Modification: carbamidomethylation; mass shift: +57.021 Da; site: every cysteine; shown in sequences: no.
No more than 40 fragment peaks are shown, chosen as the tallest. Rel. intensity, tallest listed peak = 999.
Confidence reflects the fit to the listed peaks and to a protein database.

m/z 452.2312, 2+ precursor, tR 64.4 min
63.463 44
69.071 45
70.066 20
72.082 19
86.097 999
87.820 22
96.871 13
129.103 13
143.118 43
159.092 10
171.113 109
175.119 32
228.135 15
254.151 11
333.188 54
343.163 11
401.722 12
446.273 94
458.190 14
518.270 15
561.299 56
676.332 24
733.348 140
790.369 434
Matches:
- IGGDDLGTR [99%]
Modified residues: none
Elemental formula: C36H62N12O15
Error: +2.3 ppm
Explained intensity: 90%
Bond coverage: 7 of 8
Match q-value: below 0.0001
Measured neutral mass: 902.448 Da
Order not shown by the fragments: G7-T8
What each peak is: Imm-L/I = 86.097; a2 = 143.118; b2 = 171.113; y1 = 175.119; b3 = 228.135; y3 = 333.188; b4 = 343.163; y4 = 446.273; b5 = 458.190; y5 = 561.299; y6 = 676.332; y7 = 733.348; y8 = 790.369

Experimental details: The sample: organism: Synechococcus; treatment: cyanophage infection. Proteolytic enzyme: trypsin. Recorded with HCD fragmentation (instrument: Q Exactive).